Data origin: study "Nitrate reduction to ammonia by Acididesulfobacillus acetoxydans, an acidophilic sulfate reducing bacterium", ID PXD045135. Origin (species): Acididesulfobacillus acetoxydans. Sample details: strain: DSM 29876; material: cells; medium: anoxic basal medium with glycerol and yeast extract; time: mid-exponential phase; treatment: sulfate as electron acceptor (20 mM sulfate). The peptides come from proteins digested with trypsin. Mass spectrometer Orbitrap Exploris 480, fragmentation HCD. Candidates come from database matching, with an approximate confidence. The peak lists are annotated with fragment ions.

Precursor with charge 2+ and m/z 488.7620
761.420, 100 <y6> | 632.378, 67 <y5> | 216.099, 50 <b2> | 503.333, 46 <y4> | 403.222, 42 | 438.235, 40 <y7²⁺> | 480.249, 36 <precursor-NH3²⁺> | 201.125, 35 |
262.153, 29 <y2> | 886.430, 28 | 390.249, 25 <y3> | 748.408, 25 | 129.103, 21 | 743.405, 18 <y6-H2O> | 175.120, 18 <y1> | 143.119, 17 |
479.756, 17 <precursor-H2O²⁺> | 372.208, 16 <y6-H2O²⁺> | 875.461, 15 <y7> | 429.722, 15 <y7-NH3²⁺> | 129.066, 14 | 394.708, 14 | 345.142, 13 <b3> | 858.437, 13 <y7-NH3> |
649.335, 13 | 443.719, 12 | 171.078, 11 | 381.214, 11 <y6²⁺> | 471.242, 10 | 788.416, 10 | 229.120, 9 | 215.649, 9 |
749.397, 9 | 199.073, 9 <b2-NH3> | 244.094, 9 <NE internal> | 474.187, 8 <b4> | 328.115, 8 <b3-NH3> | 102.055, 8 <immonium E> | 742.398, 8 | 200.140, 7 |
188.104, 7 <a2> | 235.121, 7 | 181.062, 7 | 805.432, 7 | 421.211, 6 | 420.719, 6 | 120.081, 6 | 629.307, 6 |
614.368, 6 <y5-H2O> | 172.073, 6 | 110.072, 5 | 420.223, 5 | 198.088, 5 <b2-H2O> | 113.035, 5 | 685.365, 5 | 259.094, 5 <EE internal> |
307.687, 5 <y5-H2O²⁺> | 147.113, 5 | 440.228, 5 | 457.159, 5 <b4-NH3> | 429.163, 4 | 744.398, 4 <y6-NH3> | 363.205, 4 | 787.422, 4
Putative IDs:
- TNEELKSR, 0.99
Mods: none
Chemical formula: C39H69N13O16
Calculated monoisotopic mass: 975.4985 Da
Error: +11.2 ppm
Explained intensity: 61%
Bonds covered: 7 of 7
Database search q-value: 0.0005
From protein: Hypoxanthine phosphoribosyltransferase (DEACI_1625, A0A8S0WFE5)
Location: 11-18
Species: Acididesulfobacillus acetoxydans
Measured neutral mass: 975.509 Da
Termini: one end was not made by the enzyme